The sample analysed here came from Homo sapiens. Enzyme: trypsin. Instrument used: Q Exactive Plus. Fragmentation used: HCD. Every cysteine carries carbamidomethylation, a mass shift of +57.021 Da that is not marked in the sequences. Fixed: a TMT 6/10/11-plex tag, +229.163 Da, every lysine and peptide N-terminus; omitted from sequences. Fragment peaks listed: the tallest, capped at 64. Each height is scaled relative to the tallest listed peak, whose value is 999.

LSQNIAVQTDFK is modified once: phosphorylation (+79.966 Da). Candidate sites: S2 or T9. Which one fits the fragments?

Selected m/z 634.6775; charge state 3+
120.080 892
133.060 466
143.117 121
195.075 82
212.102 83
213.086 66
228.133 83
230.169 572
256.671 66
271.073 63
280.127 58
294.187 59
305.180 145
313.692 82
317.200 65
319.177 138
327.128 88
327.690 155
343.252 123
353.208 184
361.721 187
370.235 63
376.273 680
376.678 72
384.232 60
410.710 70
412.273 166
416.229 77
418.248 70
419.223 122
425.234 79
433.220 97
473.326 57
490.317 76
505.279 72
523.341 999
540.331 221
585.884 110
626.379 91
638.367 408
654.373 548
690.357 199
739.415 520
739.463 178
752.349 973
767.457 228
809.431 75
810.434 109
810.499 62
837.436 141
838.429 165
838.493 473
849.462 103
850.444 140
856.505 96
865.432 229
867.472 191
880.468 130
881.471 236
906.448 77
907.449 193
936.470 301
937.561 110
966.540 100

The ions y4+ at 739.415, b4+ at 752.349 and b6+ at 936.470 fit S2 and not T9. Site = S2; peptide = LS[+79.9663]QNIAVQTDFK.

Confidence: 0.99
Peak assignments: 120.080 -> imm. F; 228.133 -> internal-NI; 230.169 -> tag ion; 343.252 -> b1+; 376.273 -> y1+; 412.273 -> b2-H3PO4+; 425.234 -> y5-H2O++; 523.341 -> y2+; 540.331 -> b3-H3PO4+; 638.367 -> y3+; 654.373 -> b4-H3PO4+; 739.415 -> y4+; 752.349 -> b4+; 767.457 -> b5-H3PO4+; 837.436 -> a5+; 838.493 -> b6-H3PO4+; 849.462 -> y5-H2O+; 850.444 -> y5-NH3+; 865.432 -> b5+; 867.472 -> y5+; 936.470 -> b6+; 937.561 -> b7-H3PO4+; 966.540 -> y6+